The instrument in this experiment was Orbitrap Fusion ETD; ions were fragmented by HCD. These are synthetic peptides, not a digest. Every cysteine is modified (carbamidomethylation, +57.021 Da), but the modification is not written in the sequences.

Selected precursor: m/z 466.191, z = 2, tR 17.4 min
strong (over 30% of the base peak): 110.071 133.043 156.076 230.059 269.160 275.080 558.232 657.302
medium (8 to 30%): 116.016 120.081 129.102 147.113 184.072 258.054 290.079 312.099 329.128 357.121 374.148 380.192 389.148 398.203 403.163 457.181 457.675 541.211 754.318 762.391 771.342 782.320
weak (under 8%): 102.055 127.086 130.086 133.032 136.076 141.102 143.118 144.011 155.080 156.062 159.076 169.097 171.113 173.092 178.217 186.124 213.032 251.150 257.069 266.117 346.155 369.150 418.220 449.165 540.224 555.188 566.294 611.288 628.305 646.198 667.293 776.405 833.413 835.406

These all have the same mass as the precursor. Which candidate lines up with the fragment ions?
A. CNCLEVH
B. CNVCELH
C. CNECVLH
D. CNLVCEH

CNVCELH, choice B.

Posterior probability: 0.99
Ion assignments: 102.06 = imm E, 110.07 = imm H, 133.04 = a1, 156.08 = y1, 251.15 = y2-H2O, 257.07 = b2-H2O, 258.05 = b2-NH3, 269.16 = y2, 275.08 = b2, 290.08 = int CE, 346.16 = a3, 357.12 = b3-NH3, 374.15 = b3, 380.19 = y3-H2O, 389.15 = int VCE, 398.20 = y3, 403.16 = int CEL, 457.18 = parent-H2O²⁺, 457.68 = parent-NH3²⁺, 540.22 = y4-H2O, 558.23 = y4, 646.20 = b5-NH3, 657.30 = y5, 754.32 = y6-NH3, 771.34 = y6